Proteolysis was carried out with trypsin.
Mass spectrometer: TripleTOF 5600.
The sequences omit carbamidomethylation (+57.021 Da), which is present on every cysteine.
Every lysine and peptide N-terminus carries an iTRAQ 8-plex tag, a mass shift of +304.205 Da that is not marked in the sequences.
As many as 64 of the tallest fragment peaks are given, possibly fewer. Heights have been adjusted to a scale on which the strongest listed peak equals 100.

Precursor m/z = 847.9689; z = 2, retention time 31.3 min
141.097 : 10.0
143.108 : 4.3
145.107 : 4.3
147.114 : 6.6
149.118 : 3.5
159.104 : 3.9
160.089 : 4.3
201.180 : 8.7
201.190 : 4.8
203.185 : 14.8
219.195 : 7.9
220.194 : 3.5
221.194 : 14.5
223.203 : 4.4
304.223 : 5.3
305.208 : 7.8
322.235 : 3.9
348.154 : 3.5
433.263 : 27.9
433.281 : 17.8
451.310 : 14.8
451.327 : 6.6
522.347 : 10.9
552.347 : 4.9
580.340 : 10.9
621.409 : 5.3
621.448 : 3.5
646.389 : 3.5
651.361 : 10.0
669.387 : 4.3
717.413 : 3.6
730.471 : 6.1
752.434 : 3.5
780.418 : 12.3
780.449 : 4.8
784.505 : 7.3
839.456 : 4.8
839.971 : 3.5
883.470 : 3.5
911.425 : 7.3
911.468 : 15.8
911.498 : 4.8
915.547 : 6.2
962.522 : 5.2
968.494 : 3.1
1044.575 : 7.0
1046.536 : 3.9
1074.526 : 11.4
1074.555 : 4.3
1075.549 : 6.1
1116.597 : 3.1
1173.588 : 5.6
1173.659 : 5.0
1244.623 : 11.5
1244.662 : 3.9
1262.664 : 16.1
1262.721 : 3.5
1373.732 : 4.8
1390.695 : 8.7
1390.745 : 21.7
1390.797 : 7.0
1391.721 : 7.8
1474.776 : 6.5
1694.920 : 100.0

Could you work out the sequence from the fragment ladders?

For the precursor at m/z 847.9689 in charge state 2+, the neutral mass is 1693.923 Da.

y ladder from the C-terminus, baseline water + proton = 19.018:
y1 451.310: +432.292 = K(+304.21)
y2 522.347: +71.037 = A
y(n) 1044.575: +522.228 = a gap that this step does not resolve
y(n) 1262.664: +218.089 = a gap, perhaps A + F, or A + M(+15.99), or M + S
Gap between the last y ion and the whole peptide (MH+): 432.27 = Q with the terminal +304.21

b-ion series, N-terminus onward, starting at 1.007 (a proton):
b1 433.263: +432.256 = Q with the terminal +304.21
b2 580.340: +147.077 = F
b4 780.418: +200.078 = a gap, perhaps A + E
b5 911.468: +131.050 = M
b6 1074.526: +163.058 = Y
b7 1173.588: +99.062 = V
b8 1244.623: +71.035 = A
MH+ - H2O - last b ion: 432.30 = K(+304.21)

Joining the ladders at b 580.340 and y 1044.575: 71.02 = A
Joining the ladders at b 780.418 and y 1044.575: 129.06 = E

Matched to QFAEMYVAK, 1693.932 Da calc.

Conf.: 99%
Fragment annotation: {"b1+": 433.263, "y8+": 1262.664, "b5+": 911.468, "y1+": 451.310, "b4+": 780.418, "b8+": 1244.623, "b6+": 1074.526, "y2+": 522.347, "b2+": 580.340, "y6+": 1044.575, "b7+": 1173.588, "a2+": 552.347, "p-NH3++": 839.456, "y8-H2O+": 1244.662, "int. FAE": 348.154}